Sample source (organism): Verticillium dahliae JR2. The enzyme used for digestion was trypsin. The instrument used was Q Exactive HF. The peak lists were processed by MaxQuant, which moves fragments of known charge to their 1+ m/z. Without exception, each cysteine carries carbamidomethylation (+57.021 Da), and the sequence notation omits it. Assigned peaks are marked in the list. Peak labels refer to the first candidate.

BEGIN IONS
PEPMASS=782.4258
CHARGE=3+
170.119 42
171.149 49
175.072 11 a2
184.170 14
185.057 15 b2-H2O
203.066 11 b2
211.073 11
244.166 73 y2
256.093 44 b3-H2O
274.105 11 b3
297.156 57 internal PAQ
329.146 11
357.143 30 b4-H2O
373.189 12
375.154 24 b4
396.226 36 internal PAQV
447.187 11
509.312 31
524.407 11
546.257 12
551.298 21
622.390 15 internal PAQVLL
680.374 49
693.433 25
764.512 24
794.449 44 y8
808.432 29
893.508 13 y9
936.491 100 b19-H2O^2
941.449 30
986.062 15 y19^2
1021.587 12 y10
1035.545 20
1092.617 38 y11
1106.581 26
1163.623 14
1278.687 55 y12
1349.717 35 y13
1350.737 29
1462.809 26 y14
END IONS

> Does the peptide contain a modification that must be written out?
Yes, modified as follows: deamidation on N1.

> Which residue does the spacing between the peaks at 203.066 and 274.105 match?
The residue mass of alanine (A) is 71.037, which matches the gap of 71.039.

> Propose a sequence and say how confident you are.
N(+0.98)SATPAQVLLAWAQVGGHSVIPK (0.95)

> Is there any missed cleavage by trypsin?
None present.